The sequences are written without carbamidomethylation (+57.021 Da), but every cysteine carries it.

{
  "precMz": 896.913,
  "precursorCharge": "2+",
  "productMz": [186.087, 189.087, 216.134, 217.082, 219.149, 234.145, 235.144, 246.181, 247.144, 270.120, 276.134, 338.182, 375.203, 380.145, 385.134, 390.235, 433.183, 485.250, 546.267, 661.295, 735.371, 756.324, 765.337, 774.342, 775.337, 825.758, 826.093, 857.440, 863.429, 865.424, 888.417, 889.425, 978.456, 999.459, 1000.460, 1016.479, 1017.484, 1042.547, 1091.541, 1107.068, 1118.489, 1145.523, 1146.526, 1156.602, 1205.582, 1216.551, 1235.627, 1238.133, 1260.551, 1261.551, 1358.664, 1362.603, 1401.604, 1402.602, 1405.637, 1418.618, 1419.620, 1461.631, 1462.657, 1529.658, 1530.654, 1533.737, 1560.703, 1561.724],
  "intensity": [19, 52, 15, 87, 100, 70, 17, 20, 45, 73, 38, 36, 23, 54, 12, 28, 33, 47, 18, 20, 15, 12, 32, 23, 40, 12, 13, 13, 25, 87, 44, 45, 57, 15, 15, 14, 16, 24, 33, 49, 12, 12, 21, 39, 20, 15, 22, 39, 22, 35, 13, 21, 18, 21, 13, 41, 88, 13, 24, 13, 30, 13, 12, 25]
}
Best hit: VFQGTDEQLNDLYHN
P(correct): 0.99
PTMs: none; Formula: C78H113N21O28; Theoretical neutral mass: 1791.8064 Da; Intensity explained: 32%; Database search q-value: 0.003; Protein: DNA repair protein RAD50 (RAD50, Q92878); Location: 296-310; Observed mass: 1791.811 Da; Cleavage: one end was not made by the enzyme; Order not shown by the fragments: V1-F2, G4-T5, H14-N15
Annotated peaks:
y2 270.120
y3 433.183
y4 546.267
y5 661.295
y6 775.337
y7 888.417
y8 1016.479
y9 1145.523
y10 1260.551
y12 1418.618
b2 247.144
b3 375.203
y8-NH3 999.459
y12-NH3 1401.604
y13-NH3 1529.658
a2 219.149
y7 M+1 889.425
y8-NH3 M+1 1000.460
y8 M+1 1017.484
y12-NH3 M+1 1402.602

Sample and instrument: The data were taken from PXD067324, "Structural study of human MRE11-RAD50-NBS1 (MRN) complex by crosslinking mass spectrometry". Sample from Homo sapiens. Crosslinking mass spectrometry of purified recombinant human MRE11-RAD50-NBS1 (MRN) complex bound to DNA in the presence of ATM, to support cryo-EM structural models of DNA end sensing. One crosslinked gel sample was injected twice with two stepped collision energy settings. MRN (Expi293F) with 80 bp dsDNA, ATP and ATM crosslinked with BS3, SDS-PAGE, in-gel trypsin digestion, C18 StageTips; EASY-nLC 1200 55 cm C18 column, Orbitrap Exploris 480 DDA top10, stepped HCD; xiSEARCH crosslink search. Conditions of this sample: material: purified recombinant MRN complex with ATM and DNA; strain: Expi293F (expression host); treatment: BS3 crosslinking with 80 bp dsDNA, ATP and ATM; extract: in-gel trypsin digest. The peptides result from digestion with trypsin. Measurements were performed with Orbitrap Exploris 480 as the instrument. Fragments with a clear isotope pattern were recalculated as singly charged ions.